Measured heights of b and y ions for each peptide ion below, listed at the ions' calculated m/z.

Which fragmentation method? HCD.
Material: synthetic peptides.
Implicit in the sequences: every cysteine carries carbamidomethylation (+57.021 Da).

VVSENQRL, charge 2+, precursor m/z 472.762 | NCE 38
199.1441 11 b2 | 286.1761 2 b3 |
288.2030 3 y2 | 416.2616 4 y3 |
530.3045 20 y4 | 659.3471 10 y5 |
746.3792 100 y6 | 845.4476 15 y7

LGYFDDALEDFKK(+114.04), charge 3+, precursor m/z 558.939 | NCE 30
171.1128 21 b2 | 261.1557 18 y1 |
334.1761 18 b3 | 389.2507 23 y2 |
447.2400 6 y6++ | 536.3191 37 y3 |
596.2715 8 b5 | 651.3461 65 y4 |
671.3197 12 y10++ | 711.2985 25 b6 |
752.8514 14 y11++ | 780.3887 100 y5 |
782.3356 45 b7 | 893.4727 32 y6 |
895.4196 7 b8 | 964.5098 14 y7 |
1079.5367 9 y8 | 1194.5637 15 y9

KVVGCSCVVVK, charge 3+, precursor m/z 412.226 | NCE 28
147.1128 100 y1 | 173.1284 3 y3++ |
222.6627 4 y4++ | 228.1707 16 b2 |
246.1812 66 y2 | 272.6492 3 b5++ |
302.6780 11 y5++ | 327.2391 33 b3 |
345.2496 74 y3 | 346.1940 5 y6++ |
384.2605 28 b4 | 396.1806 2 b7++ |
426.2093 6 y7++ | 444.3181 81 y4 |
445.7148 3 b8++ | 544.2912 36 b5 |
604.3487 56 y5 | 631.3232 16 b6 |
691.3807 73 y6 | 791.3539 28 b7 |
851.4114 2 y7 | 890.4222 24 b8 |
908.4329 4 y8 | 989.4907 11 b9

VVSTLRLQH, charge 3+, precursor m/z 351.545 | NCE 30
156.0768 100 y1 | 199.1441 12 b2 |
333.7059 7 y5++ | 384.2298 13 y6++ |
397.2194 5 y3 | 427.7458 62 y7++ |
477.2800 12 y8++ | 553.3205 11 y4 |
666.4045 27 y5 | 767.4523 21 y6 |
854.4843 33 y7

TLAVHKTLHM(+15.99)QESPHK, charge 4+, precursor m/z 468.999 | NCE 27
147.1128 6 y1 | 215.1390 16 b2 |
286.1761 1 b3 | 381.2245 2 y3 |
436.7002 5 y7++ | 451.2311 2 y11+++ |
468.2565 3 y4 | 469.2467 21 b12+++ |
496.9174 20 y12+++ | 501.2982 2 b9++ |
505.2296 3 y8++ | 529.9402 9 y13+++ |
530.6083 3 b14+++ | 553.6192 100 y14+++ |
561.7717 1 y9++ | 576.2946 1 b15+++ |
591.3139 28 y15+++ | 597.2991 2 y5 |
612.2955 5 y10++ | 676.3430 8 y11++ |
725.3577 2 y6 | 744.8724 9 y12++ |
746.8824 1 b13++ | 794.4067 1 y13++ |
795.4089 1 b14++ | 872.3931 1 y7

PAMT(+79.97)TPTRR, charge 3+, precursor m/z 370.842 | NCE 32
169.0972 43 b2 | 175.1190 100 y1 |
265.1639 31 y4++ | 315.6877 35 y5++ |
529.3205 52 y4 | 630.3682 10 y5

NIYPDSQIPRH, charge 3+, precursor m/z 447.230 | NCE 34
156.0768 30 y1 | 205.1190 4 y3++ |
228.1343 27 b2 | 312.1779 5 y2 |
369.2063 5 y6++ | 391.1976 6 b3 |
409.2306 100 y3 | 426.7198 3 y7++ |
475.2462 50 y8++ | 488.2504 3 b4 |
522.3147 25 y4 | 556.7778 5 y9++ |
650.3733 11 y5 | 737.4053 40 y6 |
852.4323 44 y7 | 949.4850 14 y8

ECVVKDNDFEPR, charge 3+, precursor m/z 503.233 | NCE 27
136.5895 2 y2++ | 175.1190 5 y1 |
272.1717 96 y2 | 274.6450 7 y4++ |
290.0805 15 b2 | 332.1585 2 y5++ |
389.1489 3 b3 | 401.2143 37 y3 |
488.2173 1 b4 | 510.7409 100 y8++ |
548.2827 48 y4 | 560.2751 92 y9++ |
609.8093 86 y10++ | 663.3097 13 y5 |
689.8246 12 y11++ | 777.3526 8 y6 |
892.3795 24 y7 | 960.4091 2 b8 |
1020.4745 9 y8 | 1119.5430 1 y9

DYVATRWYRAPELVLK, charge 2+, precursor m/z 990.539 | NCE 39
147.1128 49 y1 | 260.1969 43 y2 |
279.0975 100 b2 | 359.2653 12 y3 |
378.1660 40 b3 | 449.2031 13 b4 |
472.3493 8 y4 | 550.2507 4 b5 |
606.3015 21 b9++ | 641.8200 4 b10++ |
698.4447 11 y6 | 706.3519 15 b6 |
715.9170 4 y11++ | 754.8677 50 b12++ |
766.4408 3 y12++ | 769.4818 5 y7 |
811.4097 16 b13++ | 860.9439 12 b14++ |
892.4312 5 b7 | 917.4860 9 b15++ |
925.5829 4 y8 | 933.0253 42 y15++ |
1055.4945 8 b8 | 1088.6462 7 y9 |
1274.7256 10 y10

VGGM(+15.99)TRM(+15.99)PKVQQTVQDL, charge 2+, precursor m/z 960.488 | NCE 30
132.1019 14 y1 | 375.1874 57 y3 |
474.2558 14 y4 | 575.3035 21 y5 |
618.3028 29 b6 | 673.3394 29 b12++ |
703.3621 14 y6 | 723.8632 43 b13++ |
765.3382 43 b7 | 773.3975 64 b14++ |
831.4207 43 y7 | 837.4267 57 b15++ |
853.9318 21 y14++ | 894.9402 100 b16++ |
910.9533 21 y16++ | 990.4860 21 b9 |
1089.5543 50 b10 | 1155.6368 29 y10 |
1217.6129 29 b11

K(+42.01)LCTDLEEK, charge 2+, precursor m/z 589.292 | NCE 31
147.1128 6 y1 | 276.1554 12 y2 |
284.1969 22 b2 | 405.1980 8 y3 |
444.2275 12 b3 | 447.6973 1 y7++ |
518.2820 13 y4 | 633.3090 9 y5 |
660.3021 5 b5 | 734.3567 22 y6 |
773.3862 1 b6 | 894.3873 100 y7 |
1007.4714 28 y8